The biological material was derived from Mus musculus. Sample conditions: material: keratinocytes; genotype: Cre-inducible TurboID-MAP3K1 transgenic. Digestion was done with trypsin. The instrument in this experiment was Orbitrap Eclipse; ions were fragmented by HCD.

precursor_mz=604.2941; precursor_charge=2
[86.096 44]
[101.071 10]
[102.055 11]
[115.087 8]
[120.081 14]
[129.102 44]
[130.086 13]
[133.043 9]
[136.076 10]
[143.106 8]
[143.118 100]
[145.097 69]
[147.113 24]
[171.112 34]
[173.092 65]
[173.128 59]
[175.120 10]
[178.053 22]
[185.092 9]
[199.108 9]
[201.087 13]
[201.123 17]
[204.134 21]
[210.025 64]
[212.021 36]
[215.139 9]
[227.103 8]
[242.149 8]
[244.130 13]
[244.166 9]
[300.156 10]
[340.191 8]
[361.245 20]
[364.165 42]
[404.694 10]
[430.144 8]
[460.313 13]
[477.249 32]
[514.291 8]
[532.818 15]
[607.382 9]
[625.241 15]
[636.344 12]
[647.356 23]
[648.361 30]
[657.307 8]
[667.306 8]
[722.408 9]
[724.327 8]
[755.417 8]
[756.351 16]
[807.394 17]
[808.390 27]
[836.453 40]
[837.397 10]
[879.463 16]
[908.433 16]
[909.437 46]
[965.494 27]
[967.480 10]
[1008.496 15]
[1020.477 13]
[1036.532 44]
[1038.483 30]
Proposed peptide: GIETC(cam)GILC(cam)GK - 99%
Modified residues: carbamidomethylation on C5 and carbamidomethylation on C9
Formula: C49H86N14O17S2
Precursor mass error: -0.0 ppm
Matched intensity: 32%
Cleavages seen: 8 of 10
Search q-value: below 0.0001
Protein match: AMSH-like protease (Stambpl1, Q76N33)
Organism: Mus musculus
Measured neutral mass: 1206.574 Da
Order not fixed by the main ion series: G1-I2, G6-I7
Assigned peaks:
[86.096 44] (imm. L/I)
[101.071 10] (?)
[102.055 11] (imm. E)
[115.087 8] (?)
[120.081 14] (?)
[129.102 44] (y1-H2O)
[130.086 13] (y1-NH3)
[133.043 9] (imm. C(cam))
[136.076 10] (?)
[143.106 8] (?)
[143.118 100] (a2)
[145.097 69] (?)
[147.113 24] (y1)
[171.112 34] (b2)
[173.092 65] (?)
[173.128 59] (?)
[175.120 10] (?)
[178.053 22] (?)
[185.092 9] (?)
[199.108 9] (?)
[201.087 13] (?)
[201.123 17] (?)
[204.134 21] (y2)
[210.025 64] (?)
[212.021 36] (?)
[215.139 9] (?)
[227.103 8] (?)
[242.149 8] (?)
[244.130 13] (?)
[244.166 9] (?)
[300.156 10] (b3)
[340.191 8] (?)
[361.245 20] (?)
[364.165 42] (y3)
[404.694 10] (?)
[430.144 8] (?)
[460.313 13] (?)
[477.249 32] (y4)
[514.291 8] (?)
[532.818 15] (?)
[607.382 9] (?)
[625.241 15] (?)
[636.344 12] (?)
[647.356 23] (y6)
[648.361 30] (?)
[657.307 8] (?)
[667.306 8] (?)
[722.408 9] (?)
[724.327 8] (?)
[755.417 8] (?)
[756.351 16] (?)
[807.394 17] (y7)
[808.390 27] (?)
[836.453 40] (?)
[837.397 10] (?)
[879.463 16] (?)
[908.433 16] (y8)
[909.437 46] (?)
[965.494 27] (?)
[967.480 10] (?)
[1008.496 15] (?)
[1020.477 13] (?)
[1036.532 44] (?)
[1038.483 30] (?)
Apparently also in the isolation window: TAAENDFVTLK (2+, m/z 604.81): b2 173.092, b3 244.130, y3 361.245, y4 460.313, y5 607.382, y6 722.408, y7 836.453, y8 965.494, y9 1036.532